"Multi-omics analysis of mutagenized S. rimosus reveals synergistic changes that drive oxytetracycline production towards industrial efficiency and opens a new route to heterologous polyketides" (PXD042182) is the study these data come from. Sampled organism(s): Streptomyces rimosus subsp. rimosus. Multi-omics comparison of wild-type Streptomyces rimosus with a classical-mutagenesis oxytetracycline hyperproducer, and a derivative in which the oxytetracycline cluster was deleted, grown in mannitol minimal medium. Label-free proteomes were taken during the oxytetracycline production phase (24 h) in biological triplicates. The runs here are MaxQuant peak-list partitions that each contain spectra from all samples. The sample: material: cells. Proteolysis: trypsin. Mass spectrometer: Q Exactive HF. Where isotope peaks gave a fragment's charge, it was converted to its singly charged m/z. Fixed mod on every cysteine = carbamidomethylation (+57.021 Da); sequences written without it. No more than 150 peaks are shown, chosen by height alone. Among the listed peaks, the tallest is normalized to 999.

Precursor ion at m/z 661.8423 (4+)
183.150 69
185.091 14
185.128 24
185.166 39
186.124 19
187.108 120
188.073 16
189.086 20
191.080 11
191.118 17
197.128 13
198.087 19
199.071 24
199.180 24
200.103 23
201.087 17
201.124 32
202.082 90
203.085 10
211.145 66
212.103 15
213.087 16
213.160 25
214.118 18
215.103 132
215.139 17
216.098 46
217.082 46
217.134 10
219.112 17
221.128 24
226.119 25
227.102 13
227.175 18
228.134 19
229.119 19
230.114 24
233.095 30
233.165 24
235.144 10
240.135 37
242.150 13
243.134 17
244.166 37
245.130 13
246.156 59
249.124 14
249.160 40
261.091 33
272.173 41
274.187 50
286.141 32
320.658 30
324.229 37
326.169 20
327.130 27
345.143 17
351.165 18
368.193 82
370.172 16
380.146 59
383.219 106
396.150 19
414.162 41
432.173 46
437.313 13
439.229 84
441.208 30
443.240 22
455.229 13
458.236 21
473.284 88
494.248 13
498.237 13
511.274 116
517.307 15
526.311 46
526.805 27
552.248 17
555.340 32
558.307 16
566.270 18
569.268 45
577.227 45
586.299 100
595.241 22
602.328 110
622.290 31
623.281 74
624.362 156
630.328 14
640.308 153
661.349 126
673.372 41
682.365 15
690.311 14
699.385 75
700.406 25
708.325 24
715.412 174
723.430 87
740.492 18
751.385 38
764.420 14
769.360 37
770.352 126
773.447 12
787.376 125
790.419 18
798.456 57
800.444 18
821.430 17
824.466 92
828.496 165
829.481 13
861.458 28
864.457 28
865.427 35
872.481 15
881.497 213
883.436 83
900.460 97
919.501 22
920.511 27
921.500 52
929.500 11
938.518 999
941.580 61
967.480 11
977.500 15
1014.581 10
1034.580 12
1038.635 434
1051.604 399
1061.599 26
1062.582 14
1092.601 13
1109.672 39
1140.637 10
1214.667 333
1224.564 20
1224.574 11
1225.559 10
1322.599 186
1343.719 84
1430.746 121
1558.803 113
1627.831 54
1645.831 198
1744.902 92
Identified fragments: 185.091 internal SP, 185.166 internal LV-CO, 187.108 internal VS, 189.086 internal SE-CO, 191.118 internal AF-CO, 198.087 internal SGA-H2O, 199.071 internal SE-H2O, 200.103 internal AQ, 201.124 internal TV, 202.082 b2, 203.085 b2 13C, 213.160 internal LV, 216.098 internal SGA, 217.082 internal SE, 219.112 internal AF, 228.134 internal LGG, 240.135 internal PAA, 242.150 internal LQ, 246.156 y2, 345.143 internal GASE, 368.193 internal PAAQ, 370.172 b4, 380.146 internal SEY, 383.219 y3, 439.229 internal PAAQA, 441.208 b5, 494.248 y4-NH3, 511.274 y4, 517.307 y10-H2O^2, 526.311 y10^2, 552.248 b6-NH3, 569.268 b6, 586.299 internal PAAQAF, 622.290 b7-H2O, 623.281 b7-NH3, 624.362 y5, 640.308 b7, 723.430 y6, 751.385 y14^2, 769.360 b8-H2O, 770.352 b8-NH3, 787.376 b8, 824.466 y7, 881.497 y8, 883.436 b9-NH3, 900.460 b9, 920.511 y9-H2O, 921.500 y9-NH3, 929.500 y18^2, 938.518 y9, 1034.580 y10-NH3, 1051.604 y10, 1214.667 y11, 1343.719 y12, 1430.746 y13, 1558.803 y15, 1627.831 y16-H2O, 1645.831 y16, 1744.902 y17
Peptide: NSPAAQAFLVSGASEYLGGTVLQHAR - 99%
Elemental formula: C116H182N34O37; Error: -0.2 ppm; Explained intensity: 60%; Bond coverage: 22 of 25; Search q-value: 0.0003; From protein: Demethylspheroidene O-methyltransferase (crtF1, A0ABY3YU44); Protein positions: 83-108; Observed mass: 2643.340 Da